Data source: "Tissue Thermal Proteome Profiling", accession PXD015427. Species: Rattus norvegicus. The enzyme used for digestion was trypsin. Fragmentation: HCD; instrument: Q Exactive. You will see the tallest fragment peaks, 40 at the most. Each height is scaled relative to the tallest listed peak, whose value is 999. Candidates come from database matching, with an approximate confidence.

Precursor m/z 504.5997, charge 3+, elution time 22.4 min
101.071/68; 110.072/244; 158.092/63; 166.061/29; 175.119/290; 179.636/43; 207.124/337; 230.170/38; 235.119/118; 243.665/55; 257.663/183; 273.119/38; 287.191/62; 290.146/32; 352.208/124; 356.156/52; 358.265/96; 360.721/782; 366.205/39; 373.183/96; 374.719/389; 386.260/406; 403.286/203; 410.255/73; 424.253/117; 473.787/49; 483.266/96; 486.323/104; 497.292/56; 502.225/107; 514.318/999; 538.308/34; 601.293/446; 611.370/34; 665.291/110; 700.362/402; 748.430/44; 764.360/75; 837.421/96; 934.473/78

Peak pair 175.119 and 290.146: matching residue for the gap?
Gap of 115.027 observed, consistent with residue mass 115.027 for aspartate (D).

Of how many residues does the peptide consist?
11 amino acid residues.

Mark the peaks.
101.071 = imm Q, 110.072 = imm H, 158.092 = y1-NH3, 175.119 = y1, 207.124 = int. PH-CO, 230.170 = intact tag, 235.119 = int. PH, 273.119 = y2-NH3, 287.191 = b1, 290.146 = y2, 358.265 = a2, 366.205 = b5-NH3^2, 373.183 = y3-CH4SO, 374.719 = b5^2, 386.260 = b2, 424.253 = b6^2, 473.787 = b7^2, 483.266 = p-CH4SO^3, 486.323 = a3, 497.292 = b3-NH3, 502.225 = y4-CH4SO, 514.318 = b3, 538.308 = b8^2, 601.293 = y5-CH4SO, 611.370 = b4, 665.291 = y5, 700.362 = y6-CH4SO, 748.430 = b5, 764.360 = y6, 837.421 = y7-CH4SO, 934.473 = y8-CH4SO

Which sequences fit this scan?
  [TMT6plex]-GVQPHVVEM[Oxidation]DR	high, 99%

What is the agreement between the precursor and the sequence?
The theoretical value, m/z 504.5994, yields a relative error of +0.5 ppm.

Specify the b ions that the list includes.
b1, b2, b3, b4, b5, b6, b7 and b8.